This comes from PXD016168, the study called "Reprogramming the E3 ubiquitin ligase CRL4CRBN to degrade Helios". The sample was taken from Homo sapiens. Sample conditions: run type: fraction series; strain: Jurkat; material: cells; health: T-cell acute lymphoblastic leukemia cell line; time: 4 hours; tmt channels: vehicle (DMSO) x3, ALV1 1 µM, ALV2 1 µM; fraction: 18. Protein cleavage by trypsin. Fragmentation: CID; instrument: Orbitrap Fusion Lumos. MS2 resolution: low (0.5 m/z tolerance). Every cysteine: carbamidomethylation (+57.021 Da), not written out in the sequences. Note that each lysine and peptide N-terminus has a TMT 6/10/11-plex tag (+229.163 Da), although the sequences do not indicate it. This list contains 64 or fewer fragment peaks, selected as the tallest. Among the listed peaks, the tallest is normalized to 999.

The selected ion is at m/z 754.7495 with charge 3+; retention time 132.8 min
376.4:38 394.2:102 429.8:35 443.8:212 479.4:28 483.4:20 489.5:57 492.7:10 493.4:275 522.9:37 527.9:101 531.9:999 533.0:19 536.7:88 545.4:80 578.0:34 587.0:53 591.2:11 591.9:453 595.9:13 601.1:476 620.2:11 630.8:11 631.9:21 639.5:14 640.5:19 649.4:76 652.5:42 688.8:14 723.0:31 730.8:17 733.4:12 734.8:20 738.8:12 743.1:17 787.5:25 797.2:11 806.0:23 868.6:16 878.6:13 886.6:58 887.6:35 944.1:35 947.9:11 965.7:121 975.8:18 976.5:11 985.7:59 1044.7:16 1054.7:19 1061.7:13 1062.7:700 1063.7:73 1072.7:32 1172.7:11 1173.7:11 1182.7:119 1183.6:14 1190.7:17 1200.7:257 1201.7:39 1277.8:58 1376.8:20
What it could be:
1) YAHWVVSQPPDTYLK: 99%
Mods: only the fixed ones; Monoisotopic mass: 2261.2250 Da; Error: +0.7 ppm; Cleavages seen: 9 of 14; Protein: Transportin-1 (TNPO1, Q92973); Location: 473-487; Observed mass: 2261.227 Da
Peak annotations: 376.4 y1+, 394.2 b4++, 443.8 b5++, 489.5 y2+, 493.4 b6++, 522.9 y7-H2O++, 527.9 b7-H2O++, 531.9 y7++, 536.7 b7++, 587.0 y8-H2O++, 591.9 b8-H2O++, 601.1 b8++, 649.4 b9++, 652.5 y3+, 787.5 b4+, 806.0 b12++, 886.6 b5+, 944.1 b14++, 965.7 y6+, 985.7 b6+, 1062.7 y7+, 1063.7 y7+ M+1, 1072.7 b7+, 1182.7 b8-H2O+, 1183.6 b8-H2O+ M+1, 1200.7 b8+, 1201.7 b8+ M+1, 1277.8 y9+